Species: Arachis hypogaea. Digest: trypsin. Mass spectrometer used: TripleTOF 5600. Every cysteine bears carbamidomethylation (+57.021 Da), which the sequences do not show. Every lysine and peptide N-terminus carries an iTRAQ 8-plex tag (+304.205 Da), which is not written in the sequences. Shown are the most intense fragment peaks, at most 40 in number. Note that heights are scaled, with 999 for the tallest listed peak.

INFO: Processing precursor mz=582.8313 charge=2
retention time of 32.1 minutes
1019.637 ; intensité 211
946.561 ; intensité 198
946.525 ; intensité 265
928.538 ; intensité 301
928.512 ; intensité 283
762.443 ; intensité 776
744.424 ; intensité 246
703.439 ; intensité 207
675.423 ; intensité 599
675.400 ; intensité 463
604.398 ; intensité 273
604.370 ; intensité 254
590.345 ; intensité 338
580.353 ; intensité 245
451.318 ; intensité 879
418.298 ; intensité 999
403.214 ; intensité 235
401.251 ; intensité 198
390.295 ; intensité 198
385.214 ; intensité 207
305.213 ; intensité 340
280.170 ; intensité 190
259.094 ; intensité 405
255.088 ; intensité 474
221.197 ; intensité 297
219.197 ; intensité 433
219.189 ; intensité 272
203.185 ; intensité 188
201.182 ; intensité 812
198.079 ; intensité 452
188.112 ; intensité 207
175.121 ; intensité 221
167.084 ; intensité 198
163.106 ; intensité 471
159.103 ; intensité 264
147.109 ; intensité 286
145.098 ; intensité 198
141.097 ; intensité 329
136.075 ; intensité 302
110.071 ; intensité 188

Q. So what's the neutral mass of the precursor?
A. In daltons, 1163.648, from (m/z − 1.00728) × 2.

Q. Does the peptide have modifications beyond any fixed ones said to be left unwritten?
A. No, none to report.

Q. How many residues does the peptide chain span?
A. The peptide has 8 residues.

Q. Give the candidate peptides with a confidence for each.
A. LWASPSLS, strong

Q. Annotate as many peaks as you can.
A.
305.213 → cleaved tag
385.214 → y4-H2O
390.295 → a1
403.214 → y4
418.298 → b1
604.370 → b2
675.423 → b3
744.424 → b4-H2O
762.443 → b4
928.512 → b6-H2O
946.525 → b6

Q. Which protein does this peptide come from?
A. Anaphase-promoting complex subunit 4 WD40 domain-containing protein (Ahy_A04g018585, A0A445DE04), residues 497 to 504; it is shared, with other genes numbering 1.